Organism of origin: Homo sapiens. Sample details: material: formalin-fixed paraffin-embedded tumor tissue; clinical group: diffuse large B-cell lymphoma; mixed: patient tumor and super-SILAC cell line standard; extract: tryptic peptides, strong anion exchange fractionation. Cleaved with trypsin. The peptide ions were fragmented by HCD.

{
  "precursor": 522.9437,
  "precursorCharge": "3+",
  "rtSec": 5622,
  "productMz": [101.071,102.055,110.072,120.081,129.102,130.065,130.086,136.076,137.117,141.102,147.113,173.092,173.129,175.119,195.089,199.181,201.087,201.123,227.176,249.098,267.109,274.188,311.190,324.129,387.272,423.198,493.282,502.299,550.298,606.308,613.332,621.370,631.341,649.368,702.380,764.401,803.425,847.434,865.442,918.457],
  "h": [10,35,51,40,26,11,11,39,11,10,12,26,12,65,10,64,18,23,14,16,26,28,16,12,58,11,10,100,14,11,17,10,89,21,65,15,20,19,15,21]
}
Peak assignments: immonium E (102.055) | immonium H (110.072) | internal-TA (173.092) | y1 (175.119) | internal-HG (195.089) | a2 (199.181) | internal-AE (201.087) | b2 (227.176) | internal-EH-H2O (249.098) | internal-EH (267.109) | y2 (274.188) | internal-EHG (324.129) | y3 (387.272) | internal-EHGV (423.198) | b4 (493.282) | y4 (502.299) | b5 (550.298) | y11++ (606.308) | y5-H2O (613.332) | a6 (621.370) | y5 (631.341) | b6 (649.368) | y6 (702.380) | b7 (764.401) | y7 (803.425) | b8-H2O (847.434) | b8 (865.442) | y8 (918.457)
Putative peptide: LIEHGVN[+0.9840]TAEDLVR (prob. 99%)
Mods: deamidation on N7; Calculated monoisotopic mass: 1565.8049 Da; Precursor error: +2.8 ppm; Backbone bonds with an ion: 12 of 13; Protein: Cytokine receptor-like factor 3 (CRLF3, Q8IUI8); Position in protein: 98-111; Taxon: Homo sapiens; Measured neutral mass: 1565.809 Da; Residues whose order the peaks leave open: none